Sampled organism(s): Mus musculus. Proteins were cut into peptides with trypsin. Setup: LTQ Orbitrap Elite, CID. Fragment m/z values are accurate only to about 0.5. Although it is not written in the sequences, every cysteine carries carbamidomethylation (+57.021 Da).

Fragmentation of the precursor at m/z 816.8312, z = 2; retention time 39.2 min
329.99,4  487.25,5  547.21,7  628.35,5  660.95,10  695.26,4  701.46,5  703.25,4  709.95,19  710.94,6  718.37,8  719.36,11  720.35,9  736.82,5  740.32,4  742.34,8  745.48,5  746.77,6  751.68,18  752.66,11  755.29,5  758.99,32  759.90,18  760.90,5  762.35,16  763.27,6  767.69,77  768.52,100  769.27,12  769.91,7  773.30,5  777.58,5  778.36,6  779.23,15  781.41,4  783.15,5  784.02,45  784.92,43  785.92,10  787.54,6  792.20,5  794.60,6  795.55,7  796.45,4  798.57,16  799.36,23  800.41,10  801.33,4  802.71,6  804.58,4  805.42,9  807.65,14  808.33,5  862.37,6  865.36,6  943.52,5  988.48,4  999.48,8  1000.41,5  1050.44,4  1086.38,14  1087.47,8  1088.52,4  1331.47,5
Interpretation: VDCTASGAENS[Phospho]GSLGK [0.50] / VDCTASGAENSGS[Phospho]LGK [0.45]
Localization is not certain.
Protein match: G protein-regulated inducer of neurite outgrowth 1 (Gprin1, Q3UNH4); Position in protein: 154-169
Identified fragments under the best match: y6 at 628.35, y7 at 742.34, y10 at 999.48, y11 at 1086.38, y14++ at 709.95, b5 at 547.21, b8 at 762.35, y8-H3PO4 at 773.30, y14-H3PO4++ at 660.95, y15-H3PO4++ at 718.37, b14-H3PO4 at 1331.47, prec-H3PO4++ at 767.69, prec-H2O++ at 807.65, b8 M+1 at 763.27, y10 M+1 at 1000.41, y11 M+1 at 1087.47